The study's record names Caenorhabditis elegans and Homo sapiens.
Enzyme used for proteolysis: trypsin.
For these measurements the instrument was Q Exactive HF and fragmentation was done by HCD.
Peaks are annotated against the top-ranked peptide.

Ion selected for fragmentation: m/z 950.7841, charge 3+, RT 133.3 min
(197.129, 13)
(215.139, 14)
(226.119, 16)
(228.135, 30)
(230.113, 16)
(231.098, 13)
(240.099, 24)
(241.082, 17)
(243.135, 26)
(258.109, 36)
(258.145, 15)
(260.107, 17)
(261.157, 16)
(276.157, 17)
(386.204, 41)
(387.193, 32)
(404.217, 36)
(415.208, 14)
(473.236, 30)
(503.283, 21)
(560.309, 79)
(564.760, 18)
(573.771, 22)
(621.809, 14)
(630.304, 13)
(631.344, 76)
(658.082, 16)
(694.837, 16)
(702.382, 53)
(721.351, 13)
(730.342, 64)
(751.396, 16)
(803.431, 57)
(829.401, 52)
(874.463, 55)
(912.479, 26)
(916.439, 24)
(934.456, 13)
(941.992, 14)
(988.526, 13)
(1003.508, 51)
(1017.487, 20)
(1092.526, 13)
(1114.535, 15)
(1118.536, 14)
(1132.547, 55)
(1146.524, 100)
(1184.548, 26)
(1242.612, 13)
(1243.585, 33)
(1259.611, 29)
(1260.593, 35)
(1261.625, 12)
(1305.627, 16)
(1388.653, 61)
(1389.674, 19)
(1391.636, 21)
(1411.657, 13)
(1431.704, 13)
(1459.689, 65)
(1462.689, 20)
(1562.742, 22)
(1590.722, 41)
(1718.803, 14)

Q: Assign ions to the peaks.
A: 276.157 is y2 | 404.217 is y3 | 503.283 is y4 | 560.309 is y5 | 631.344 is y6 | 702.382 is y7 | 803.431 is y8 | 874.463 is y9 | 1003.508 is y10 | 1132.547 is y11 | 1260.593 is y12 | 1391.636 is y13 | 1462.689 is y14 | 1118.536 is y21++ | 730.342 is b6 | 829.401 is b7 | 415.208 is b7++ | 916.439 is b8 | 1017.487 is b9 | 1146.524 is b10 | 573.771 is b10++ | 1259.611 is b11 | 630.304 is b11++ | 1388.653 is b12 | 694.837 is b12++ | 1459.689 is b13 | 1590.722 is b14 | 1718.803 is b15 | 258.145 is y2-H2O | 386.204 is y3-H2O | 387.193 is y3-NH3 | 243.135 is y4-H2O++ | 1114.535 is y11-H2O | 1242.612 is y12-H2O | 1243.585 is y12-NH3 | 621.809 is y12-H2O++ | 564.760 is b10-H2O++ | 721.351 is b13-H2O++ | 1431.704 is a13 | 1562.742 is a14 | 228.135 is int(VQ) | 230.113 is int(QE-CO) | 231.098 is int(TE) | 240.099 is int(QE-H2O) | 258.109 is int(QE) | 260.107 is int(MQ)

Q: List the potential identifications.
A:
  LRDTEDVSTEIEAMQEEATAAGVQEK (confidence 99%)

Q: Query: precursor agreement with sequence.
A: We calculate m/z 950.7818, so the error is +2.4 ppm.

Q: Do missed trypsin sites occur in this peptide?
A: Yes, 1: after R2.

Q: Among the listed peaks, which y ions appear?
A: y2, y3, y4, y5, y6, y7, y8, y9, y10, y11, y12, y13, y14 and y21.

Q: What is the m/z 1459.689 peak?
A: The signal at m/z 1459.689 corresponds to b13, namely the first 13 residues (LRDTEDVSTEIEA), charge 1+.